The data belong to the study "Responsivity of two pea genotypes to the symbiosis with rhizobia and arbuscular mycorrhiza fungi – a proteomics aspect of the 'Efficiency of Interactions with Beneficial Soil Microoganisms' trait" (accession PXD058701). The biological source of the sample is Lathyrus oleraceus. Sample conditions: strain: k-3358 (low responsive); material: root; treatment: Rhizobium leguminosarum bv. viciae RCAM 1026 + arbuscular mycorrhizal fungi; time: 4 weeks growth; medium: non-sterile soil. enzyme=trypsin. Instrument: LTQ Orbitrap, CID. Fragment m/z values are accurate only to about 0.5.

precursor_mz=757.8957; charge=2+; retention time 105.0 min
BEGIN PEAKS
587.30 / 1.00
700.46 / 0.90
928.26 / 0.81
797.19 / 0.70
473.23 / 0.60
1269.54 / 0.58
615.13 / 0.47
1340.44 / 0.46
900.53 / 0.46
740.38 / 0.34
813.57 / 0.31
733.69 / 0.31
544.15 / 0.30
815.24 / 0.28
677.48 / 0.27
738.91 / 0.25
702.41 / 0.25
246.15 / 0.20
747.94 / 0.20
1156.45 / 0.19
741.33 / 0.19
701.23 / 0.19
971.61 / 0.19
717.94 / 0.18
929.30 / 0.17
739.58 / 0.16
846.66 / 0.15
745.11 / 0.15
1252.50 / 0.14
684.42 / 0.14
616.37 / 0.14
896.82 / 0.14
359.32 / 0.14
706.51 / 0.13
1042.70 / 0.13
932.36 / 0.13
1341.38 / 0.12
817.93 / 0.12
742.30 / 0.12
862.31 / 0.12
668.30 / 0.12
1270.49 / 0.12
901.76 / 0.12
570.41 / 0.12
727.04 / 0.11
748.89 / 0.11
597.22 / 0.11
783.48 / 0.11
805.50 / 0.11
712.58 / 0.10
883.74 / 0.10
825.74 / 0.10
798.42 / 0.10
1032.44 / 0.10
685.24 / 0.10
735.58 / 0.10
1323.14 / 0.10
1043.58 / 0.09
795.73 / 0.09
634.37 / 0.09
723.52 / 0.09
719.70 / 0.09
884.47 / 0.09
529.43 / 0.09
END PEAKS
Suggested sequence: [Acetyl]-GSSQAAASILNNIAR 0.90
PTMs: acetylation on the N-terminus | Chemical formula: C62H107N21O23 | Theoretical neutral mass: 1513.7849 Da | Share of listed intensity explained: 56% | Bonds covered: 9 of 14 | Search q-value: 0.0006 | Source protein: Prohibitin (KIW84_056413, A0A9D4X0K8) | Protein positions: 2-16 | Measured neutral mass: 1513.777 Da
Marked peaks: y5 (587.30), y6 (700.46), b10 (928.26), y4 or b5 (473.23), b13 (1269.54), b7 (615.13), b14 (1340.44), y8 (900.53), y7 (813.57), b6 (544.15), b9 (815.24), b8 (702.41), y2 or a3 (246.15), b12 (1156.45), y9 (971.61), b10 13C (929.30), b13-NH3 (1252.50), y3 (359.32), y10 (1042.70), b14 13C (1341.38), b13 13C (1270.49), b7-H2O (597.22), y10 13C (1043.58)